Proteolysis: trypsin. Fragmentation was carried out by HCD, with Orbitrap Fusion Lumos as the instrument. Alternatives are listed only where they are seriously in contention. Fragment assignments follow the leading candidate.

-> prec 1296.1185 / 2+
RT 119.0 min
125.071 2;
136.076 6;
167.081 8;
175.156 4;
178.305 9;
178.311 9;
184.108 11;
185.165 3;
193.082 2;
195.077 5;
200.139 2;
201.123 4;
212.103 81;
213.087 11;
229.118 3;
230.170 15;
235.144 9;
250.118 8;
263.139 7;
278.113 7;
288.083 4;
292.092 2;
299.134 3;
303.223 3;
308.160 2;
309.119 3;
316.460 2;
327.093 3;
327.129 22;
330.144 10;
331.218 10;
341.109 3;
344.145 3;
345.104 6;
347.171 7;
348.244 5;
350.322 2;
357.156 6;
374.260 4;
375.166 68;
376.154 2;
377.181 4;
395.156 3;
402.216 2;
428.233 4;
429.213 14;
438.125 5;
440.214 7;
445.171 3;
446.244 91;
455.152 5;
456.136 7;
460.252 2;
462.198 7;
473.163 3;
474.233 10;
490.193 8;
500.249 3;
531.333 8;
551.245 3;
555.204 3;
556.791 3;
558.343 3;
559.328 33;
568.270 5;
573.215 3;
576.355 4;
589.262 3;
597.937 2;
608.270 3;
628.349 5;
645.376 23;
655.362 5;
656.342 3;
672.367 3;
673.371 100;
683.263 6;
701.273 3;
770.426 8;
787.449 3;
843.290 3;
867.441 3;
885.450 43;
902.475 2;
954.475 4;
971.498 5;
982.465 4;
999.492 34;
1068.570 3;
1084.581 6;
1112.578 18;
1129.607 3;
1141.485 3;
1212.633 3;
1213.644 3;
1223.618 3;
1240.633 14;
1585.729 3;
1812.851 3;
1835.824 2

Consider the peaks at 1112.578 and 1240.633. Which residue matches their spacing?
Between the peaks lies a gap of 128.055, matching glutamine (Q), for which the residue mass is 128.059.

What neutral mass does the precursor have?
2590.222 Da, which is the difference m/z − 1.00728 multiplied by 2.

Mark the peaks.
mz,ion
673.371,b4
446.244,b2
212.103,internal NP
375.166,internal PNY
885.450,b6
999.492,b7
559.328,b3
645.376,a4
327.129,internal NPD
1112.578,b8
230.170,tag ion
1240.633,b9
213.087,internal PD
184.108,internal NP-28
474.233,internal PNYV
331.218,b1
235.144,internal YV-28
490.193,internal DPNY
531.333,a3
770.426,b5
250.118,internal NY-28
278.113,internal NY
440.214,internal DLNP
263.139,internal YV
345.104,internal GGDD
1084.581,a8
136.076,immonium Y
655.362,b4-18
971.498,a7
568.270,internal PDNLQ
288.083,internal GDD
377.181,internal NYV
201.123,internal LS
428.233,b2-18
982.465,b7-17
303.223,a1
1223.618,b9-17
229.118,internal DL
656.342,b4-17
1812.851,b15
1213.644,a9 M+1
1212.633,a9
867.441,b6-18
344.145,internal DDL
193.082,y2

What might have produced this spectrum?
(tmt)-TDLNPDNLQGGDDLDPNYVLSS
How sure: 99%